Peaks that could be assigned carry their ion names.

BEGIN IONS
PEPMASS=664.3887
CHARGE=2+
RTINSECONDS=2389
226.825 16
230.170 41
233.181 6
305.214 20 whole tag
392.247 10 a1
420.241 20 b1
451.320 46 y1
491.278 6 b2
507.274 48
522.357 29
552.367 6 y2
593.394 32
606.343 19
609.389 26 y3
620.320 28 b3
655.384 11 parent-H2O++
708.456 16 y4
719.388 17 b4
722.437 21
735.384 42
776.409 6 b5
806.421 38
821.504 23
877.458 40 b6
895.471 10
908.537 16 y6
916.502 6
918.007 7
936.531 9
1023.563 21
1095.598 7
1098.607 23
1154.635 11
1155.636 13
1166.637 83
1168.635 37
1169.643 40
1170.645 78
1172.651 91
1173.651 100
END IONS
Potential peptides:
  (+304.21)-DAEVGTK(+304.21) 99%
Modified residues: a TMTpro tag on the N-terminus and a TMTpro tag on K7; Formula: C45[13C]14H100N10[15N]4O19; Calculated monoisotopic mass: 1326.7640 Da; Explained intensity: 24%; Protein: Late embryogenesis abundant protein (Bd1615, Q6MML2); Organism: Bdellovibrio bacteriovorus; Observed mass: 1326.763 Da; Order taken from the database: none

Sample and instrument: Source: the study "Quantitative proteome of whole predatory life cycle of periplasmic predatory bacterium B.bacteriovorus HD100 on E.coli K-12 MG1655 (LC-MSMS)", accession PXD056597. Taxonomy: Bdellovibrio bacteriovorus HD100. The sample: strain: HD100 and K-12 MG1655; material: cell pellet; genotype: wild type; medium: Ca/HEPES buffer. The enzyme used for digestion was trypsin. Instrument used: Orbitrap Fusion Lumos.